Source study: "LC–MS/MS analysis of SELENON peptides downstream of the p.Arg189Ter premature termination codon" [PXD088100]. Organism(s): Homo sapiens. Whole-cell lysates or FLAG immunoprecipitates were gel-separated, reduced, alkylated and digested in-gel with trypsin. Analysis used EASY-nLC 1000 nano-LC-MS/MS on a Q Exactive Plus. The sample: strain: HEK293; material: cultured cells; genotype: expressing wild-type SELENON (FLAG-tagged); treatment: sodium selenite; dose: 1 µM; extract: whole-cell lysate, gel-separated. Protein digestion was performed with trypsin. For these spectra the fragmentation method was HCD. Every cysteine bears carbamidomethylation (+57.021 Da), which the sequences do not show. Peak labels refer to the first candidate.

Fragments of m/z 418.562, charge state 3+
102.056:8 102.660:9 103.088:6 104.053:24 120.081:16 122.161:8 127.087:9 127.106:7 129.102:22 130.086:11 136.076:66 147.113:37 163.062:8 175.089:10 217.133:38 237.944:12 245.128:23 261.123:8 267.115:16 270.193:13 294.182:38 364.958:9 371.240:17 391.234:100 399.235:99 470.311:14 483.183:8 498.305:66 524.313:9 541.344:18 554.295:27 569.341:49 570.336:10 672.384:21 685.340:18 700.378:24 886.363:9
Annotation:
* 391.234 = y_3
* 399.235 = b_3
* 498.305 = b_4
* 136.076 = imm Y
* 569.341 = b_5
* 217.133 = PF-CO internal
* 294.182 = y_2
* 147.113 = y_1
* 554.295 = y_4
* 700.378 = b_6
* 104.053 = imm M
* 245.128 = PF internal
* 129.102 = y_1-H2O
* 672.384 = a_6
* 541.344 = a_5
* 685.340 = y_5
* 371.240 = a_3
* 120.081 = imm F
* 470.311 = a_4
* 270.193 = b_2
* 130.086 = y_1-NH3
* 127.087 = b_2-NH3^2
* 102.056 = imm E
* 261.123 = YP internal
Peptide call: RLEVAMYPFK
Posterior probability: 99%
Matched intensity: 86%
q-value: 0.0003
Protein's organism: Homo sapiens
Measured neutral mass: 1252.664 Da
Order taken from the database: R1-L2